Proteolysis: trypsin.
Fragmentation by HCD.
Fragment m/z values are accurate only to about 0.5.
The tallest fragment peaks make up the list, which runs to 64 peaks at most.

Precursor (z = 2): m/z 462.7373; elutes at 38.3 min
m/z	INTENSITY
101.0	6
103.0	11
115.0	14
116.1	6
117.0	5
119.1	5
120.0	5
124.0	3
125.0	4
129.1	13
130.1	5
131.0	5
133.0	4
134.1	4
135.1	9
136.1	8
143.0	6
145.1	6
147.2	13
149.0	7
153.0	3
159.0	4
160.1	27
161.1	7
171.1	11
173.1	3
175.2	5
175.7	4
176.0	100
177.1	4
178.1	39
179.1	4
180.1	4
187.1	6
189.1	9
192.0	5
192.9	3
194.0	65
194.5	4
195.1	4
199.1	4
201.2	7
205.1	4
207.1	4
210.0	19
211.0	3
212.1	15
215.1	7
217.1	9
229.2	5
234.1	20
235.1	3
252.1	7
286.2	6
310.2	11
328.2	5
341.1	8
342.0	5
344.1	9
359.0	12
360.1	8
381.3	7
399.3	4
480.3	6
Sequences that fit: {"TDLDVAYK": "90%"}
Molecular formula: C41H65N9O15 | Error: +0.0 ppm | Intensity explained: 11% | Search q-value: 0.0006 | Precursor neutral mass: 923.460 Da
Annotated peaks: 147.2 y1, 310.2 y2, 381.3 y3, 480.3 y4, 217.1 b2, 129.1 y1-18, 199.1 b2-18, 189.1 a2